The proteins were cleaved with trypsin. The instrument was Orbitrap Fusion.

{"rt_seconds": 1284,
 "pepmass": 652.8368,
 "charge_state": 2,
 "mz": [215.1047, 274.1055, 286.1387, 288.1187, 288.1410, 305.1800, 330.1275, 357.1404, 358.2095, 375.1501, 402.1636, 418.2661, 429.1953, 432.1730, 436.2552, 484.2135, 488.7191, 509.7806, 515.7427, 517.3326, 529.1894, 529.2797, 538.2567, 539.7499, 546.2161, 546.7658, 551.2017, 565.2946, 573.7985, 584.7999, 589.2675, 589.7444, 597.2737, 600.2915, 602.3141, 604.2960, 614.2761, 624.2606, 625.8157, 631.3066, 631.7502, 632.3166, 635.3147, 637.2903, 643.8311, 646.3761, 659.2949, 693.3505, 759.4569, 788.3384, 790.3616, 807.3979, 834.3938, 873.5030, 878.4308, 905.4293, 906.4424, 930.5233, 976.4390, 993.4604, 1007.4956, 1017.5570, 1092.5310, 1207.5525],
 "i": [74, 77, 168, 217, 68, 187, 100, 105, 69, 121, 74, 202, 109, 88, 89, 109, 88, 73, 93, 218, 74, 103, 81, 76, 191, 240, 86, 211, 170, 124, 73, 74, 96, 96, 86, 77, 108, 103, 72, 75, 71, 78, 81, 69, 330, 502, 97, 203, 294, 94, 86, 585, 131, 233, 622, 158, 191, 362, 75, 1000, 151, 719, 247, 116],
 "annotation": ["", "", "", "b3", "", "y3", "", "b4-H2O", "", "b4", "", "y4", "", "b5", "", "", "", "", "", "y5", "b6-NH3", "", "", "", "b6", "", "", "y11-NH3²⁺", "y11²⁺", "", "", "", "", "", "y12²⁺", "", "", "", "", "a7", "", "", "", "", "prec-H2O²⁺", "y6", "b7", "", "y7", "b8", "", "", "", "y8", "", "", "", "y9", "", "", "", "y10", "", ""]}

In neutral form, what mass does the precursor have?
The neutral mass is 1303.659 Da, from (m/z − 1.00728) × 2.

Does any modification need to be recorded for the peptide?
None to report.

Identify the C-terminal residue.
Lysine, written K.

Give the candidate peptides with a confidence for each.
TGESGNIEVISAK (99%)
Likely interfering peptide: VDVDANQEFAAK, charge 2, m/z 653.81; its peaks: 429.20 is b4 | 436.26 is y4 | 614.28 is b6 | 693.35 is y6 | 807.40 is y7 | 878.43 is y8 | 993.46 is y9 | 1092.53 is y10 | 1207.55 is y11